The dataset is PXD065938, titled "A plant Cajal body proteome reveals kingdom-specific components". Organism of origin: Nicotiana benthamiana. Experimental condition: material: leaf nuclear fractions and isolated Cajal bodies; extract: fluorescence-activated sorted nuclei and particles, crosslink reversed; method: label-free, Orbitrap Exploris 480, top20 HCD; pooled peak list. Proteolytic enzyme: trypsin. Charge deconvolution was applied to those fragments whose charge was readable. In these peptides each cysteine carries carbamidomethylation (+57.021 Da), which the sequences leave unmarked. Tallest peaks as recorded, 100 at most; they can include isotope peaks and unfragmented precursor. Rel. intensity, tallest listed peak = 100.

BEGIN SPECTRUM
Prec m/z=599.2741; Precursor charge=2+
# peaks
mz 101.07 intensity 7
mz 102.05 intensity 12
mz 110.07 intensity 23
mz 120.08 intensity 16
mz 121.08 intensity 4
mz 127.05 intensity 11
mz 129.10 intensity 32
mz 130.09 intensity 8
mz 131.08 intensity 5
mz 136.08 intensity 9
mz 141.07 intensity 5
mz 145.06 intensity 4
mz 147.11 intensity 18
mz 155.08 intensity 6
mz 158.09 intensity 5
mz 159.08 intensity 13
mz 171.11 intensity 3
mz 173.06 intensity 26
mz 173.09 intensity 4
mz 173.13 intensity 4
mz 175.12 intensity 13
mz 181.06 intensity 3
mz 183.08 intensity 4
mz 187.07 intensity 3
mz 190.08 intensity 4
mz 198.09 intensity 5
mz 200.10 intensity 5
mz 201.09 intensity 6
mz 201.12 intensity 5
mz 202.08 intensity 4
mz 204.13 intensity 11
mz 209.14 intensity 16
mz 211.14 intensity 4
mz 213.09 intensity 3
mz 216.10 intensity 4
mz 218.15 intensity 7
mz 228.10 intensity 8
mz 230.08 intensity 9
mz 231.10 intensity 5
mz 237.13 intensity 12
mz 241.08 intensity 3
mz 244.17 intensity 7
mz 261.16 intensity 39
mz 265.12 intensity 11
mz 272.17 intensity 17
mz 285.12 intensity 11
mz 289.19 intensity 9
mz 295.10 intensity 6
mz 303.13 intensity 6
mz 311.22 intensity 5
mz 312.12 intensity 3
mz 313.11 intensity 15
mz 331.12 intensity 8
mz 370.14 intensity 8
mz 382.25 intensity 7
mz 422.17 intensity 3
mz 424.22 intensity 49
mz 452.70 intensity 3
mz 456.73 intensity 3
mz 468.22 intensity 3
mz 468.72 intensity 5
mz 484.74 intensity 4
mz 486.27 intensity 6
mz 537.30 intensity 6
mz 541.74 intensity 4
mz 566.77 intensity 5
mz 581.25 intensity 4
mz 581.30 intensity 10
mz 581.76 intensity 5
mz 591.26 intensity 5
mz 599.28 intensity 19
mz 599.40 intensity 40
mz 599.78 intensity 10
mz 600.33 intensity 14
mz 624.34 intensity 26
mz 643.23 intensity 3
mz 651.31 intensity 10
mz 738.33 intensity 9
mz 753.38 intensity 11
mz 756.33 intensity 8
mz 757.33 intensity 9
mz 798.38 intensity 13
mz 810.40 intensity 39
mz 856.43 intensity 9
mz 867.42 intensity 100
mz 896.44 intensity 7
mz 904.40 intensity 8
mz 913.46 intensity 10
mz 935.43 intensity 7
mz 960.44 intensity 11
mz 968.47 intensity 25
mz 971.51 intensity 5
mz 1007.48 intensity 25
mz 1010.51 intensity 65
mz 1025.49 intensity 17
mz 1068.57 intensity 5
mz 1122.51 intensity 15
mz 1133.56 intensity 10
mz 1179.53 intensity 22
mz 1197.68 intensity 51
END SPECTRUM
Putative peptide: GN(+0.98)GTGGESIYGGK [high]
Modified residues: deamidation on N2; Elemental formula: C49H76N14O21; Precursor error: +2.3 ppm; Share of listed intensity explained: 48%; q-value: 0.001; Precursor neutral mass: 1196.534 Da
Ion assignments: y1 = 147.11, y2 = 204.13, y3 = 261.16, y4 = 424.22, y5 = 537.30, y6 = 624.34, y7 = 753.38, y8 = 810.40, y9 = 867.42, y10 = 968.47, y10++ = 484.74, y11 = 1025.49, b2 = 173.06, b3 = 230.08, b4 = 331.12, y1-H2O = 129.10, y1-NH3 = 130.09, y11-H2O = 1007.48, y12-H2O = 1122.51, b4-H2O = 313.11, b5-H2O = 370.14, b8-H2O = 643.23, a2 = 145.06, a3 = 202.08, a4 = 303.13, precursor++ = 599.28, internal-GT-CO = 131.08, internal-GT-H2O = 141.07, internal-GT = 159.08, internal-SI-CO = 173.13, internal-GE = 187.07, internal-GTG-H2O = 198.09, internal-SI = 201.12, internal-GTG = 216.10, Imm-E = 102.05, Imm-Y = 136.08